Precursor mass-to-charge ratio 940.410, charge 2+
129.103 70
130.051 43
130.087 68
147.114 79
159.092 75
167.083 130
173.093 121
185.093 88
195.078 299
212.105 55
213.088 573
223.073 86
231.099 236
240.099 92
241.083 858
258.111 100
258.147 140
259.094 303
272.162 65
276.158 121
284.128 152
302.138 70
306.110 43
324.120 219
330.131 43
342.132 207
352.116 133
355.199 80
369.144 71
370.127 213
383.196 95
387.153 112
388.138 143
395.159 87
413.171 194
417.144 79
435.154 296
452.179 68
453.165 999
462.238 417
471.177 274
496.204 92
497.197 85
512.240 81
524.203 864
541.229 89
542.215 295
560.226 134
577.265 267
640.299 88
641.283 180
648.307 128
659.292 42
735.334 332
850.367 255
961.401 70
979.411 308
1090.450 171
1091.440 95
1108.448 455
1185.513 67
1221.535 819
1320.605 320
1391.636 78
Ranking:
1) Q[Deamidated]EETAVLEEDSADWEK, probable, 95%
Mods: deamidation on Q1 | Share of listed intensity explained: 56% | Protein match: Synapse-associated protein 1 (SYAP1, Q96A49) | Location: 303-318 | Organism: Homo sapiens | Observed mass: 1878.805 Da | Residues the ladder does not order: Q1-E2
Peak labels: 129.103 y1-H2O | 130.087 y1-NH3 | 147.114 y1 | 159.092 imm. W | 173.093 int(TA) | 231.099 a2 | 241.083 b2-H2O | 258.147 y2-H2O | 259.094 b2 | 272.162 int(TAV) | 276.158 y2 | 284.128 int(ETA-H2O) | 302.138 int(ETA) | 370.127 b3-H2O | 388.138 b3 | 462.238 y3 | 471.177 b4-H2O | 542.215 b5-H2O | 560.226 b5 | 577.265 y4 | 641.283 b6-H2O | 648.307 y5 | 659.292 b6 | 735.334 y6 | 850.367 y7 | 961.401 y8-H2O | 979.411 y8 | 1090.450 y9-H2O | 1108.448 y9 | 1221.535 y10 | 1320.605 y11 | 1391.636 y12

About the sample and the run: Taxon: Homo sapiens. enzyme=trypsin. How were the ions fragmented? By HCD.